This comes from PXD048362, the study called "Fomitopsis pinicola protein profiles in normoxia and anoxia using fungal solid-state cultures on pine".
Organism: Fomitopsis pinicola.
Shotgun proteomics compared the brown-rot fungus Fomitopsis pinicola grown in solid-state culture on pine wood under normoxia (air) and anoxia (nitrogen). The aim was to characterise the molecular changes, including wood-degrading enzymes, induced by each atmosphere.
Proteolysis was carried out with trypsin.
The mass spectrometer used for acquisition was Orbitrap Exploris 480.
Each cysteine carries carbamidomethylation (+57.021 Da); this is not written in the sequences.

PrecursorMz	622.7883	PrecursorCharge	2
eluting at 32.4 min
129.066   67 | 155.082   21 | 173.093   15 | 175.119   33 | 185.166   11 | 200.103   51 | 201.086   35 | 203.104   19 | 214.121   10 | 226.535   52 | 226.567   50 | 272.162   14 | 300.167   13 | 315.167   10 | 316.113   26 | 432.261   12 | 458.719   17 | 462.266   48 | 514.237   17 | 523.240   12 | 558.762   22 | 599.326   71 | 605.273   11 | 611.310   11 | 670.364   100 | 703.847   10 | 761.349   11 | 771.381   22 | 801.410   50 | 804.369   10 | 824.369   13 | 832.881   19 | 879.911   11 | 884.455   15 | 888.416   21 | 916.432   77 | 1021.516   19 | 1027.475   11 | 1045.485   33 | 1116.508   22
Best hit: GAAEDMAHSSLR (confident)
Modified residues: none
Molecular formula: C49H81N17O19S
Theoretical neutral mass: 1243.5615 Da
Share of listed intensity explained: 64%
Bonds covered: 8 of 11
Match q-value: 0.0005
Observed mass: 1243.562 Da
Cleavage: one end was not made by the enzyme
Order not shown by the fragments: G1-A2, S9-L11
Matched peaks:
129.066   67 (b2) | 155.082   21 (n/a) | 173.093   15 (int. AE-CO) | 175.119   33 (y1) | 185.166   11 (n/a) | 200.103   51 (b3) | 201.086   35 (int. AE) | 203.104   19 (n/a) | 214.121   10 (n/a) | 226.535   52 (n/a) | 226.567   50 (n/a) | 272.162   14 (n/a) | 300.167   13 (n/a) | 315.167   10 (n/a) | 316.113   26 (int. AED) | 432.261   12 (n/a) | 458.719   17 (y8++) | 462.266   48 (y4) | 514.237   17 (y9-H2O++) | 523.240   12 (y9++) | 558.762   22 (y10++) | 599.326   71 (y5) | 605.273   11 (n/a) | 611.310   11 (n/a) | 670.364   100 (y6) | 703.847   10 (n/a) | 761.349   11 (n/a) | 771.381   22 (n/a) | 801.410   50 (y7) | 804.369   10 (n/a) | 824.369   13 (n/a) | 832.881   19 (n/a) | 879.911   11 (n/a) | 884.455   15 (n/a) | 888.416   21 (n/a) | 916.432   77 (y8) | 1021.516   19 (n/a) | 1027.475   11 (n/a) | 1045.485   33 (y9) | 1116.508   22 (y10)